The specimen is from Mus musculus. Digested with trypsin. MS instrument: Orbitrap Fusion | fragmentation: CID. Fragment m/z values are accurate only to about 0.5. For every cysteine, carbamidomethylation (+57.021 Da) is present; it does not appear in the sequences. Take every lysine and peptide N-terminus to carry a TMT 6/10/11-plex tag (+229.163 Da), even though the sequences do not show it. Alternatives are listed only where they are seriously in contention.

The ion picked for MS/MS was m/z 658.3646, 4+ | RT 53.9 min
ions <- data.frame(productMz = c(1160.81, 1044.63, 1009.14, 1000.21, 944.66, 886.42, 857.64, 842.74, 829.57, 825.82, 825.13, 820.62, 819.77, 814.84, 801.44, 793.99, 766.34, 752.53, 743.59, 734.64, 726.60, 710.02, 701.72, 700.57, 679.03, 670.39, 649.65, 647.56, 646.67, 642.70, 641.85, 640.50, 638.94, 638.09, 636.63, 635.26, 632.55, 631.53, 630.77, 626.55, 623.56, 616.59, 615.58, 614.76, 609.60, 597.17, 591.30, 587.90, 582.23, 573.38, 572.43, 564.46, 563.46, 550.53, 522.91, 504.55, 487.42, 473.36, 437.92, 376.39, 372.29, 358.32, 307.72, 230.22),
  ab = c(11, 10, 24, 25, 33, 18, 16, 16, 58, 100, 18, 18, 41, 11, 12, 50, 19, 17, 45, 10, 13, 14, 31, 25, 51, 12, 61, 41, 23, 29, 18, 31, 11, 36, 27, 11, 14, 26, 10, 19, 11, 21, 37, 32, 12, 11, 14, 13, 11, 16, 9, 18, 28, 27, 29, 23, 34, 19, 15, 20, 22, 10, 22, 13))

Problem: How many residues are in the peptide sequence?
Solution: A total of 18 residues.

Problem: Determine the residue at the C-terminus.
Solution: K, that is, lysine.

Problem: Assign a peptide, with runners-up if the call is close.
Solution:
1. IRDEMVATEQERTPLQQK	almost certain

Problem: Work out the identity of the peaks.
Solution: {"307.72": "b3++", "358.32": "y1-H2O+", "372.29": "b4++", "376.39": "y1+", "437.92": "b5++", "487.42": "b6++", "522.91": "b7++", "550.53": "y7++", "563.46": "b12+++", "573.38": "b8++", "638.09": "b9++", "679.03": "y9++", "701.72": "b10++", "743.59": "y10++", "766.34": "b11++", "793.99": "y11++", "829.57": "y12++", "944.66": "y14++", "1000.21": "b15++ or y15-H2O++", "1009.14": "y15++", "1044.63": "b7+"}